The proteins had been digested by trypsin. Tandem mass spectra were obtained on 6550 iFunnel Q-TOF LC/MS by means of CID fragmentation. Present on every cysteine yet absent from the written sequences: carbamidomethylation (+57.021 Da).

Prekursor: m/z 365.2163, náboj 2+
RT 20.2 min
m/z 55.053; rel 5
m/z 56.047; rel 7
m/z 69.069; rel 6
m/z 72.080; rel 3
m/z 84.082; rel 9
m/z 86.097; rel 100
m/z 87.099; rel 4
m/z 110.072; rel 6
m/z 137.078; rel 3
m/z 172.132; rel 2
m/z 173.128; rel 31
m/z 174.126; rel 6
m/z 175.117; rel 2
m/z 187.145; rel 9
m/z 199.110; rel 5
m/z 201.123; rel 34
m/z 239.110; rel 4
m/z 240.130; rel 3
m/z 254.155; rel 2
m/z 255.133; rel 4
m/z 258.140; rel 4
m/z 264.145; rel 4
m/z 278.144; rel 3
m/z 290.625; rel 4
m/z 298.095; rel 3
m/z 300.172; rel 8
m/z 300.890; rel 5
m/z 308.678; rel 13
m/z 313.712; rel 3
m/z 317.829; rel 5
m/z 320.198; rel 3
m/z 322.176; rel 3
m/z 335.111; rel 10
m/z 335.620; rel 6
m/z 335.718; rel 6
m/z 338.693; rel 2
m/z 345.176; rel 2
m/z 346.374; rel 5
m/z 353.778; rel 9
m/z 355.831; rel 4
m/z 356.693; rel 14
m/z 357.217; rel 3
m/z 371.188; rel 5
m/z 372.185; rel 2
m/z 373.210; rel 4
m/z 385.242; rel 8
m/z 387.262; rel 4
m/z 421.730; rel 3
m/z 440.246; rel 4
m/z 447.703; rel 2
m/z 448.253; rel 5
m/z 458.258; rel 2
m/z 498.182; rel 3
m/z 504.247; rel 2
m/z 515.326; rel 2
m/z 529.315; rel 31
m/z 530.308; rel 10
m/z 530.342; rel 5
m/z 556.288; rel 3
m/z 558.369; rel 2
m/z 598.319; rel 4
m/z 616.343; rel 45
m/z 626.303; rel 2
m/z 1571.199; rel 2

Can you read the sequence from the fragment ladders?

The neutral mass of the precursor (m/z 365.2163, 2+) is 728.418 Da.

y series from the C-terminal end, starting value H2O + H+ (19.018):
y1 175.117: +156.099 = R
y(n) 529.315: +354.198 = a gap that this step does not resolve
y(n) 616.343: +87.028 = S
Subtract the last y ion from the whole peptide (MH+): 113.08 = L/I

b ions: N-terminus first, starting mass one proton (1.007):
b2 201.123: +200.116 = maybe L/I + S, or T + V; order not shown
b3 258.140: +57.017 = G
b4 345.176: +87.036 = S
b5 458.258: +113.082 = L/I
Last b ion to whole peptide (MH+, less water): 253.16 = maybe P + R; order not shown

Across the two ladders, b 458.258 to the complement of y 175.117: 97.06 = P

Peptide matched to the spectrum: ISGSLPR, computed mass 728.418 Da. Telling L from I takes more than these masses.

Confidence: 0.95
Peak annotations: 175.12 y1 | 529.32 y5 | 616.34 y6 | 308.68 y6²⁺ | 201.12 b2 | 258.14 b3 | 345.18 b4 | 458.26 b5 | 598.32 y6-H2O | 240.13 b3-H2O | 440.25 b5-H2O | 173.13 a2 | 86.10 imm(L/I) | 87.10 imm(L/I) 13C